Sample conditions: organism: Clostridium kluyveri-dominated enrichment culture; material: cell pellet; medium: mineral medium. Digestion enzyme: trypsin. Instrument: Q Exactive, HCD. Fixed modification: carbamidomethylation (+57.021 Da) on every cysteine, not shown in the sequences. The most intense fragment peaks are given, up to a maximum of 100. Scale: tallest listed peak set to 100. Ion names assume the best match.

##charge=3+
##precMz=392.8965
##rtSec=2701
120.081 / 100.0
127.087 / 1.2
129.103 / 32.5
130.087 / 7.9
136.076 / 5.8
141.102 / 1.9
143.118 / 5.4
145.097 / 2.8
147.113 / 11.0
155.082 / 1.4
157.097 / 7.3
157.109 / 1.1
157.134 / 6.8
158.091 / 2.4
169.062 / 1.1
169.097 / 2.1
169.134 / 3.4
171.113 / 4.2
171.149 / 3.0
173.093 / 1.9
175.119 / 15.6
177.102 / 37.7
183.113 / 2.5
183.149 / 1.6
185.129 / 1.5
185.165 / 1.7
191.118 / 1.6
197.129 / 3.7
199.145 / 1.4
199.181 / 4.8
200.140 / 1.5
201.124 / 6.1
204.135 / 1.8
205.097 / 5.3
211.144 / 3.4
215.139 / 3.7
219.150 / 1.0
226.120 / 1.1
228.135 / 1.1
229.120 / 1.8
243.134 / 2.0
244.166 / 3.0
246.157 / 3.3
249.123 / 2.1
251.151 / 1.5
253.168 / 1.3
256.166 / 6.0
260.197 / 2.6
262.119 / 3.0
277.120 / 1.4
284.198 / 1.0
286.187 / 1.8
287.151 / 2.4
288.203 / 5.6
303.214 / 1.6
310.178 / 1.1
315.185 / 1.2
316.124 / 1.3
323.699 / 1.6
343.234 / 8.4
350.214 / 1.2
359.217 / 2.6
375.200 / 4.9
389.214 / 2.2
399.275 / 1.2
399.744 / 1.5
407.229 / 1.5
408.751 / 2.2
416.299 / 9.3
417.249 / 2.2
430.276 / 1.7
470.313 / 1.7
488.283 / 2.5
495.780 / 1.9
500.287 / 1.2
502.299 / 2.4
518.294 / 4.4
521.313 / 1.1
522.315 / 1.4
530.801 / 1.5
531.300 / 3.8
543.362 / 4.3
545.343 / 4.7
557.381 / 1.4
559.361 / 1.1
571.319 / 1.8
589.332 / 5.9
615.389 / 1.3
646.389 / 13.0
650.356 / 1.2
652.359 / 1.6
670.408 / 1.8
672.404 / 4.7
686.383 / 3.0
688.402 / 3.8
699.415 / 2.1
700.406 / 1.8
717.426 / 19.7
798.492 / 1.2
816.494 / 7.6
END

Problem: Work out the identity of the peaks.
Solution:
* 120.081 = imm F
* 129.103 = y1-H2O
* 130.087 = y1-NH3
* 143.118 = internal VA-CO
* 145.097 = internal AT-CO
* 147.113 = y1
* 155.082 = internal AT-H2O
* 157.097 = internal GV
* 171.113 = internal VA
* 171.149 = internal VV-CO
* 173.093 = internal AT
* 177.102 = a2
* 199.145 = internal VV
* 200.140 = y3-NH3(2+)
* 205.097 = b2
* 215.139 = internal EI-CO
* 243.134 = internal EI
* 256.166 = internal GVV
* 262.119 = b3
* 286.187 = y2-NH3
* 303.214 = y2
* 315.185 = y5-NH3(2+)
* 323.699 = y5(2+)
* 350.214 = y6-H2O(2+)
* 359.217 = y6(2+)
* 399.275 = y3-NH3
* 399.744 = y7-H2O(2+)
* 408.751 = y7(2+)
* 416.299 = y3
* 500.287 = internal TEIR
* 545.343 = y4
* 646.389 = y5
* 699.415 = y6-H2O
* 700.406 = y6-NH3
* 717.426 = y6
* 798.492 = y7-H2O
* 816.494 = y7

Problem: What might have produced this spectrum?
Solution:
- GFGVVATEIRK (confidence 0.99)

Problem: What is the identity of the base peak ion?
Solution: m/z 120.081 corresponds to imm F, i.e. the immonium ion of phenylalanine.

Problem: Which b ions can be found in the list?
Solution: b2 and b3.

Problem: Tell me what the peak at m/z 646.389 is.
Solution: The signal at m/z 646.389 is annotated y5: the last 5 residues (TEIRK), charge 1+.